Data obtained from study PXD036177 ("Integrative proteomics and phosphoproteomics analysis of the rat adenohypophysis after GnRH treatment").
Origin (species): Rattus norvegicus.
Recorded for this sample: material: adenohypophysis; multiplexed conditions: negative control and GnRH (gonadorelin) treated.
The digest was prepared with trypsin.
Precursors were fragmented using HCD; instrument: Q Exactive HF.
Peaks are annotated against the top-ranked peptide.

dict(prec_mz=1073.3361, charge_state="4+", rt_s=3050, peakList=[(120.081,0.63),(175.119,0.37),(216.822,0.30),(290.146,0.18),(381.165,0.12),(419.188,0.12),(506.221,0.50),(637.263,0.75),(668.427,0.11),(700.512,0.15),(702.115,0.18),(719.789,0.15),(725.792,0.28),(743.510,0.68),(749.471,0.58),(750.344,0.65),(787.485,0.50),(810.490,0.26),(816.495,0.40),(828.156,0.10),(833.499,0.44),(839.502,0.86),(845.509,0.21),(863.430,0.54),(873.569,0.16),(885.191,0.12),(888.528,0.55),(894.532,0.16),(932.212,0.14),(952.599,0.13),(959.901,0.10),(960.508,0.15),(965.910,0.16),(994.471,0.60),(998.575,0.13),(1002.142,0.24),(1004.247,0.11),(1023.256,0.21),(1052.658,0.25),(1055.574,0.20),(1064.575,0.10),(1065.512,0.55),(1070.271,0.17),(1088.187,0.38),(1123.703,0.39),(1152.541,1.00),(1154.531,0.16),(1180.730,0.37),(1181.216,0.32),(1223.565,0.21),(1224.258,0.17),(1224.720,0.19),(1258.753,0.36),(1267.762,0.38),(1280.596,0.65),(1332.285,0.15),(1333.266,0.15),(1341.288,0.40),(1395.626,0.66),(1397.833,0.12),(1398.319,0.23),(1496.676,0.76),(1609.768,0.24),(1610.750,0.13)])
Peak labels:
175.119 → y1
290.146 → y2
419.188 → y3
506.221 → y4
637.263 → y5
750.344 → y6
863.430 → y7
994.471 → y8
1065.512 → y9
1152.541 → y10
1223.565 → y11
1280.596 → y12
1395.626 → y13
1496.676 → y14
1609.768 → y15
700.512 → b2
743.510 → b7^2
873.569 → b9^2
952.599 → b11^2
1002.142 → b12^2
668.427 → b12^3
1052.658 → b13^2
702.115 → b13^3
1088.187 → b14^2
725.792 → b14^3
1123.703 → b15^2
749.471 → b15^3
1180.730 → b16^2
787.485 → b16^3
816.495 → b17^3
1267.762 → b18^2
845.509 → b18^3
1341.288 → b19^2
894.532 → b19^3
1397.833 → b20^2
932.212 → b20^3
965.910 → b21^3
1004.247 → b22^3
1023.256 → b23^3
1258.753 → b18-18^2
1332.285 → b19-18^2
120.081 → imm(F)
Peptide matches: {"[TMT6plex]-LK[TMT6plex]PAFIK[TMT6plex]PYGTVTAANSSFLTDGASAMLIMSEDR": "high, 99%"}
Intensity explained: 75%
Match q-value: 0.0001
Protein match: Trifunctional enzyme subunit beta, mitochondrial (Hadhb, Q60587)
Residues: 293-326